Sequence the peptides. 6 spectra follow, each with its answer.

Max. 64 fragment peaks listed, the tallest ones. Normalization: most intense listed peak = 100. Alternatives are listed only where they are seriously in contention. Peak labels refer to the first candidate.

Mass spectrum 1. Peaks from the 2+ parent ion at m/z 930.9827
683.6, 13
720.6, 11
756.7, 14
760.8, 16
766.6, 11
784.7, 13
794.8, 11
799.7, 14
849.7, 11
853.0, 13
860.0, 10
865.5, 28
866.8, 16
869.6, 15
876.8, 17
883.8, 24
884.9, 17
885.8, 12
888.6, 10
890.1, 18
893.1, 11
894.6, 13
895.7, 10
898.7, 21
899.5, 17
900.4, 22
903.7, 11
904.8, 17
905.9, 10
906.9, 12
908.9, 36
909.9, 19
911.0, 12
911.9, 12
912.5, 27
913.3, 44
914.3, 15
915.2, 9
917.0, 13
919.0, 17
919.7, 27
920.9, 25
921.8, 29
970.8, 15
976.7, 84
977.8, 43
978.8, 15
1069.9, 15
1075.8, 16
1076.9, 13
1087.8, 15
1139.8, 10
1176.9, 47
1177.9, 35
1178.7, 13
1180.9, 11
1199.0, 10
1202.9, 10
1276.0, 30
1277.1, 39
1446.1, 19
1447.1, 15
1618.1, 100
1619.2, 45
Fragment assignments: y8 at 869.6
Assignment: SYDIALEVTIKPDGDPK (90%)
Chemical formula: C83H133N19O29 | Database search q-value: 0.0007 | Observed mass: 1859.951 Da

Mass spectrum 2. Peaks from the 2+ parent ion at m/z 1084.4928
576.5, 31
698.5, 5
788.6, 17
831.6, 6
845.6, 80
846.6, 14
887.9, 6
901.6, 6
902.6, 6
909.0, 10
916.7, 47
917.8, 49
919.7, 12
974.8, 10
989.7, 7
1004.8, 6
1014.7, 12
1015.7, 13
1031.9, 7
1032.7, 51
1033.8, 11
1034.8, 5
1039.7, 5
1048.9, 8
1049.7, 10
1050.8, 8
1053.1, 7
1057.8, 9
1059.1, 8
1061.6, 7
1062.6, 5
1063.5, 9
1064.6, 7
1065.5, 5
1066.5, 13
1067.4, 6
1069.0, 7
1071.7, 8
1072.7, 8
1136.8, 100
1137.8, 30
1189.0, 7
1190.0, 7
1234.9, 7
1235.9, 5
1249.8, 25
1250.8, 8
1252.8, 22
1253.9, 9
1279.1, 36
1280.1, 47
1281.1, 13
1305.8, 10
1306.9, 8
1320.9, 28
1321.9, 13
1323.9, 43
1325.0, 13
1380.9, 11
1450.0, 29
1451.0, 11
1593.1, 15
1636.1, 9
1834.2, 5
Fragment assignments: y5 at 576.5; y7 +PD at 788.6; y8 +G at 845.6; y9 +A at 916.7; y11 +GY at 1136.8; y12 +I at 1249.8; y13 +A at 1320.9; y14 +E at 1450.0; y15 +W at 1636.1; y17 +PT at 1834.2; y17++ at 917.8; y18++ +N at 974.8; b8 at 919.7; b9 +I at 1032.7; b11 +GY at 1252.8; b12 +A at 1323.9; b13 +G at 1380.9; b15 +PD at 1593.1; b7-NH3 at 831.6; b8-H2O at 901.6; b9-H2O at 1014.7; b9-NH3 at 1015.7; b10-H2O at 1071.7; b10-NH3 at 1072.7; b11-H2O at 1234.9; b12-H2O at 1305.8; a9 at 1004.8; y8 M+1 at 846.6; b9 M+1 at 1033.8; y11 M+1 at 1137.8; y12 M+1 at 1250.8; b11 M+1 at 1253.9; y13 M+1 at 1321.9; b12 M+1 at 1325.0; y14 M+1 at 1451.0
Assignment: GYNPTWEAIGYAGPDPNSMK (99%)
Chemical formula: C97H138N24O31S | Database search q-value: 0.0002 | Observed mass: 2166.971 Da

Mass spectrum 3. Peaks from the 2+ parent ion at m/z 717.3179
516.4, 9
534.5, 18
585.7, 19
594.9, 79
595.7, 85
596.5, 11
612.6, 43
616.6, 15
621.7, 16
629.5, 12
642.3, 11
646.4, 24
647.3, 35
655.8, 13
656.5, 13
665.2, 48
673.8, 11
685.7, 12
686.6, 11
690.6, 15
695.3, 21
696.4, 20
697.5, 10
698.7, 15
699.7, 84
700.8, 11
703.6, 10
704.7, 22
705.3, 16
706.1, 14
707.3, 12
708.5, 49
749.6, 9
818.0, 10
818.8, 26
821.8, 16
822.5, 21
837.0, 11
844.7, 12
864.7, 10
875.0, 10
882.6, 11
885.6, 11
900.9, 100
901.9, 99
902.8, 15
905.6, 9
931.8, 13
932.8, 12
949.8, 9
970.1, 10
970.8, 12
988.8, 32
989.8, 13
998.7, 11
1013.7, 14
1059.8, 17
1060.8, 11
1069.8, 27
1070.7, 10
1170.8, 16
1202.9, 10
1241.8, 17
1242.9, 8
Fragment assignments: y10 at 1013.7; b5 at 534.5; b8 +GM(+15.99)M(+15.99) at 885.6; b9 +L at 998.7; b10 +A at 1069.8; b11 +T at 1170.8; b12 +A at 1241.8; b5-H2O at 516.4; parent-H2O++ at 708.5; b10 M+1 at 1070.7; b12 M+1 at 1242.9
Assignment: SFDAIGM(+15.99)M(+15.99)LATASS (90%)
Chemical formula: C59H96N14O23S2 | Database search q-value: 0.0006 | Observed mass: 1432.621 Da

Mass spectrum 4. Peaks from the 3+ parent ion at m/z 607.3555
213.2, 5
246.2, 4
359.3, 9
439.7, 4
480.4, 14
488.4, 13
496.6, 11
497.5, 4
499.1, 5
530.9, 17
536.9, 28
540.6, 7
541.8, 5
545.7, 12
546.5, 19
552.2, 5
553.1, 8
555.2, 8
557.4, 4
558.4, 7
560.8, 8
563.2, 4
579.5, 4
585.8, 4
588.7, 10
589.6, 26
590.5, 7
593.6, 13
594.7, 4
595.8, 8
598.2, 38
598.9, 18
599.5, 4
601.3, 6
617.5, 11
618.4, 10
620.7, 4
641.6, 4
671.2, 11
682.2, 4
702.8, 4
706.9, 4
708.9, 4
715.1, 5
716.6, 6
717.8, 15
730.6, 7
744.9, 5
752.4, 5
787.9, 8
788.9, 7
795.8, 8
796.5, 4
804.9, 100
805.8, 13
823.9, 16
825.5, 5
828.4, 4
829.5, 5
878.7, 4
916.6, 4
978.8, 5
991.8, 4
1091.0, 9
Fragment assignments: y2 +AR at 246.2; y3 +I at 359.3; y4 +E at 488.4; y5 +E at 617.5; y6 +L at 730.6; y8 +DA at 916.6; y12++ at 671.2; y15++ +PGI at 804.9; b2 +VL at 213.2; b5 +PGI at 480.4; b15++ at 787.9; b16++ +A at 823.9; y15-H2O++ at 795.8; b11-H2O++ at 536.9; b12-H2O++ at 593.6
Assignment: VLPGITPLLDALEEIAR (99%)
Chemical formula: C83H142N20O25 | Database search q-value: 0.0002 | Observed mass: 1819.045 Da

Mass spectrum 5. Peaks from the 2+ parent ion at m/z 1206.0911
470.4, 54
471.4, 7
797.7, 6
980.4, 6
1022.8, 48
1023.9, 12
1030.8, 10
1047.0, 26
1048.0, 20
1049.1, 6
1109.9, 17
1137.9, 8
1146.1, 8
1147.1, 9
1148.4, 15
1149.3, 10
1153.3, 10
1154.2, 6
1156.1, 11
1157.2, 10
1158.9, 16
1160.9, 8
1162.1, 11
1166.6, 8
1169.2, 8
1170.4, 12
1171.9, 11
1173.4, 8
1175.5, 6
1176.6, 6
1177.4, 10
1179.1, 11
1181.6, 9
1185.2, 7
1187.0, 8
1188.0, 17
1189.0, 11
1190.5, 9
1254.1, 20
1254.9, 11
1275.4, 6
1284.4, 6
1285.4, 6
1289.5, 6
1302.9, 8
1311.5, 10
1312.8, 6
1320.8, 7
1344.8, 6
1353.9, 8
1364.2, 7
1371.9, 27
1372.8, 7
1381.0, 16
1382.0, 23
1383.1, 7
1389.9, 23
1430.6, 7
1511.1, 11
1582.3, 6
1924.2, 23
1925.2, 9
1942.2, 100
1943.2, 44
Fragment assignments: y4 at 470.4; y7 +TLI at 797.7; y10 +PGA at 1022.8; y11 +S at 1109.9; y13 +GS at 1254.1; y14 +Q at 1382.0; y15 +E at 1511.1; y16 +A at 1582.3; b9 at 1030.8; b10 +Q at 1158.9; b12 +GS at 1302.9; b13 +S at 1389.9; b19 at 1942.2; b13-H2O at 1371.9; b19-H2O at 1924.2; y4 M+1 at 471.4; y10 M+1 at 1023.9; y13 M+1 at 1254.9; y14 M+1 at 1383.1; b19 M+1 at 1943.2
Assignment: DQVMQDLAEQGSSPGATLIPPEK (90%)
Chemical formula: C102H167N27O38S | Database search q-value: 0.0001 | From protein: 2,3-diketo-5-methylthio-1-phosphopentane phosphatase (SELMODRAFT_416499, D8RZG8) | Observed mass: 2410.168 Da

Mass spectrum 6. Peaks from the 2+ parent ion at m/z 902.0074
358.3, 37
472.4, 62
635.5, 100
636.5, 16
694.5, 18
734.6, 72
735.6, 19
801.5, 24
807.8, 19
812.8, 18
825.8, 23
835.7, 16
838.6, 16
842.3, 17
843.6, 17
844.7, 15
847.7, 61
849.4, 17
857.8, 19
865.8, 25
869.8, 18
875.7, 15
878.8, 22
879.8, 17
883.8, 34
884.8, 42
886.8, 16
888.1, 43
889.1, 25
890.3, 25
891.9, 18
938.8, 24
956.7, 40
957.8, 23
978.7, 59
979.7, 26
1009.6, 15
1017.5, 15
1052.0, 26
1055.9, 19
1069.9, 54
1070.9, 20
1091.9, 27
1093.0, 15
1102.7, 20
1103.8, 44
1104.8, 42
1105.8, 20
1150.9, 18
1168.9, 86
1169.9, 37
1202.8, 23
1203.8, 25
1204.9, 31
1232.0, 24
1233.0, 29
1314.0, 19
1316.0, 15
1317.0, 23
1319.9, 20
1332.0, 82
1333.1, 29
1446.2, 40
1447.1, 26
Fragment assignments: y4 at 358.3; y5 +N at 472.4; y6 +Y at 635.5; y7 +V at 734.6; y8 +L at 847.7; y9 +M at 978.7; y10 +L at 1091.9; y11 +L at 1204.9; y12 +D at 1319.9; b8 at 825.8; b9 +M at 956.7; b10 +L at 1069.9; b11 +V at 1168.9; b12 +Y at 1332.0; b7-H2O at 694.5; b8-H2O at 807.8; b9-H2O at 938.8; b11-H2O at 1150.9; b12-H2O at 1314.0; y6 M+1 at 636.5; y7 M+1 at 735.6; b9 M+1 at 957.8; y9 M+1 at 979.7; b10 M+1 at 1070.9; y10 M+1 at 1093.0; b11 M+1 at 1169.9; b12 M+1 at 1333.1
Assignment: VALSIDLLMLVYNPGGK (99%)
Chemical formula: C83H139N19O23S | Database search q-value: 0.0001 | Observed mass: 1802.000 Da

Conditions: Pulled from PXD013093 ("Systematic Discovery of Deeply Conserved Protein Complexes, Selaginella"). In terms of species, the sample is from Selaginella moellendorffii. Proteins were proteolysed with trypsin. For these measurements the instrument was Orbitrap Fusion Lumos. Expect fragment mass errors of up to 0.5 m/z.